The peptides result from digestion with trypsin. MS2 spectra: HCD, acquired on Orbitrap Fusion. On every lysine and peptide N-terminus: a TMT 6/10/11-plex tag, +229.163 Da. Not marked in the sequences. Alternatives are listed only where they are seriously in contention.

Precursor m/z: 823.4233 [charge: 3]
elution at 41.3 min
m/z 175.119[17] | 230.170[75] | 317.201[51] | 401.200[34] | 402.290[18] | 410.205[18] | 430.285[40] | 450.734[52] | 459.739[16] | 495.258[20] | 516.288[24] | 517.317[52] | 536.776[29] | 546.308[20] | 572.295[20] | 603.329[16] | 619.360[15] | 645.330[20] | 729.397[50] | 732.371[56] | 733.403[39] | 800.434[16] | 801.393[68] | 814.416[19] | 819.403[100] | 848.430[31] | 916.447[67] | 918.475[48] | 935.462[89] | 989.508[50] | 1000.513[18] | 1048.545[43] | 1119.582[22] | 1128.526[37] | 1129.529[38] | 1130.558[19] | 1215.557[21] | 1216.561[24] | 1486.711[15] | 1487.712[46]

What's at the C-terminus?
Aspartate [D].

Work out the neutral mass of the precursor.
Mass (neutral) 2467.248 Da, computed as (m/z − 1.00728) × 3.

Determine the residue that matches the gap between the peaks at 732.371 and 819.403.
The residue mass of serine (S) is 87.032, which matches the gap of 87.032.

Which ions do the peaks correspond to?
619.36 y3 +KQD, 733.40 y4 +N, 848.43 y5 +D, 935.46 y6 +S, 1048.55 y7 +I, 1119.58 y8 +A, 317.20 b1 +S, 546.31 b3 +QT, 603.33 b4 +G, 732.37 b5 +E, 819.40 b6 +S, 918.48 b7 +V, 989.51 b8 +A, 645.33 y10-18^2, 801.39 b6-18, 230.17 intact tag

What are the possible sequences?
* SQTGESVATASTAISDNKQD (secure)

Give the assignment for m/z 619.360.
m/z 619.360 is y3: the last 3 residues (KQD), charge 1+.

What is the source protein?
RH25769p (santa-maria-RA, C9QPI3), residues 544 to 563 (not unique: other genes encoding it, 1).